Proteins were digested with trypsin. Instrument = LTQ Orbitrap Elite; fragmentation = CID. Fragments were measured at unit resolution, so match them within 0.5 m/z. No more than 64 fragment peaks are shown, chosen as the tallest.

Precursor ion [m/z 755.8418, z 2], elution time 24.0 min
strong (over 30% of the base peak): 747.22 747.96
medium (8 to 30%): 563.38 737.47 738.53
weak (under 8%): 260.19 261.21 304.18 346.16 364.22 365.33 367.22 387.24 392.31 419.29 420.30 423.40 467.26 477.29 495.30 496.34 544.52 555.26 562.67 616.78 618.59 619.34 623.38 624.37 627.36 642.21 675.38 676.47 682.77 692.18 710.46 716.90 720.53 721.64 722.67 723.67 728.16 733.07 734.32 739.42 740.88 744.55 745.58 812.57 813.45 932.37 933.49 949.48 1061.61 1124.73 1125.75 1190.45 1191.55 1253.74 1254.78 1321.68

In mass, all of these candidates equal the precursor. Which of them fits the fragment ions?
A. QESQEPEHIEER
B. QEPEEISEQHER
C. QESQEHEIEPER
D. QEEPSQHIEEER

D - QEEPSQHIEEER. The number of matched b and y ions is 5 for A, 5 for B, 6 for C and 10 for D.

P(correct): 99%
Peak annotations: 467.26 (b4-NH3); 618.59 (y10-H2O(2+)); 627.36 (y10(2+)); 675.38 (y5); 747.22 (precursor-H2O(2+)); 812.57 (y6); 813.45 (y6+i); 932.37 (b8-NH3); 933.49 (b8-NH3+i); 1124.73 (y9); 1125.75 (y9+i); 1190.45 (b10-NH3); 1191.55 (b10-NH3+i)